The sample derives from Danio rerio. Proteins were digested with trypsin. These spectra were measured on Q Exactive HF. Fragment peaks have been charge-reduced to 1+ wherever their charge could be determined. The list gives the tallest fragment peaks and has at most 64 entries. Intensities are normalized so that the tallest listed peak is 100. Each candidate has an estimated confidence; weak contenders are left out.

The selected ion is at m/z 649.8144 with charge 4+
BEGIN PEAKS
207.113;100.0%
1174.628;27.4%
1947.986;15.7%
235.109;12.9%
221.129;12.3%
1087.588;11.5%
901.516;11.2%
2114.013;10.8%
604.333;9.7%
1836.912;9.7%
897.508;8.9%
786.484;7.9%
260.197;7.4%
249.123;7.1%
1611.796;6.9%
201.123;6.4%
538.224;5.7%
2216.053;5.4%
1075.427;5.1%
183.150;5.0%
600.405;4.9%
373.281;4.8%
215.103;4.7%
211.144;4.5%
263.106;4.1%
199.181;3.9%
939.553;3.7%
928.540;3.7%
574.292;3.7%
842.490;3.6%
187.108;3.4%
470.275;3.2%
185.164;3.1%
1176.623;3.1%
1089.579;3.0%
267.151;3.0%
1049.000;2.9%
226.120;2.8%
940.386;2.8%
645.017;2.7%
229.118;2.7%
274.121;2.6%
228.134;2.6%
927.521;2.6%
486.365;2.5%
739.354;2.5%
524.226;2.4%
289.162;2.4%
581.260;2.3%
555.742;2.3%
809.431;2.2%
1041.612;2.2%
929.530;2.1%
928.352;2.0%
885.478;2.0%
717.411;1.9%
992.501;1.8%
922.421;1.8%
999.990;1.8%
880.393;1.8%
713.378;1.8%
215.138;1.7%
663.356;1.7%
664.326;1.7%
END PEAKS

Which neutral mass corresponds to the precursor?
2595.228 Da, calculated as (m/z − 1.00728) × 4.

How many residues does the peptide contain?
21 residues in total.

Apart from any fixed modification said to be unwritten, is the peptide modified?
None to report.

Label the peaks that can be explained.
{"260.197": "y2", "373.281": "y3", "486.365": "y4", "600.405": "y5", "786.484": "y6", "901.516": "y7", "1087.588": "y8", "1174.628": "y9", "999.990": "y16(2+)", "2114.013": "y17", "235.109": "b2", "1049.000": "y17-17(2+)", "207.113": "a2", "201.123": "int(LS)", "221.129": "int(FT-28)", "228.134": "int(NL)", "249.123": "int(FT)"}

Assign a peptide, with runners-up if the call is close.
SFFTDDDKTDHLSWDWNLLIK (confidence 0.99)

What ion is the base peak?
The peak at m/z 207.113 comes from a2, that is, the first 2 residues (SF), charge 1+, minus CO.